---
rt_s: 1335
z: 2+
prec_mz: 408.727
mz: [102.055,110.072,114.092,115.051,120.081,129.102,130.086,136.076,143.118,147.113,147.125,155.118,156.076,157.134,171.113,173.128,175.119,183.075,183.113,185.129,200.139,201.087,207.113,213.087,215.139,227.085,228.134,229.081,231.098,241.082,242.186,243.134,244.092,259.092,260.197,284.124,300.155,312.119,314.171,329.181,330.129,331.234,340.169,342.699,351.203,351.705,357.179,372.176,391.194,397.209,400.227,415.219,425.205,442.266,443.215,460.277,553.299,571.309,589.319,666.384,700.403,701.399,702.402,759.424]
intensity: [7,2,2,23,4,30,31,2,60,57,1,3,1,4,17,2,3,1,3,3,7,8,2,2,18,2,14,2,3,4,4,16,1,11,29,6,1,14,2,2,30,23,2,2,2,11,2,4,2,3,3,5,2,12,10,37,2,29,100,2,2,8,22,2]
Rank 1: GGLEEALK [high, 99%]
PTMs: none
Monoisotopic mass: 815.4389 Da
Matched intensity: 90%
Cleavages seen: 7 of 7
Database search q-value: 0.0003
Measured neutral mass: 815.439 Da
Order not fixed by the main ion series: none
Ion assignments: [(589.319, "y5"), (143.118, "internal GL-CO"), (147.113, "y1"), (460.277, "y4"), (130.086, "y1-NH3"), (129.102, "y1-H2O"), (330.129, "internal EEA"), (260.197, "y2"), (571.309, "y5-H2O"), (331.234, "y3"), (115.051, "b2"), (702.402, "y6"), (215.139, "internal LE-CO"), (171.113, "internal GL"), (243.134, "internal LE"), (228.134, "b3"), (312.119, "internal EEA-H2O"), (442.266, "y4-H2O"), (351.705, "y6^2"), (259.092, "internal EE"), (443.215, "internal LEEA"), (201.087, "internal EA"), (102.055, "immonium E"), (200.139, "a3"), (241.082, "internal EE-H2O"), (157.134, "internal AL-CO"), (242.186, "y2-H2O"), (372.176, "internal LEE"), (231.098, "internal EE-CO"), (185.129, "internal AL"), (357.179, "b4"), (314.171, "internal EAL"), (329.181, "a4"), (342.699, "y6-H2O^2"), (759.424, "y7"), (300.155, "internal GLE"), (183.075, "internal EA-H2O")]

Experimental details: The sample was digested using trypsin. These are HCD spectra acquired on Q Exactive HF.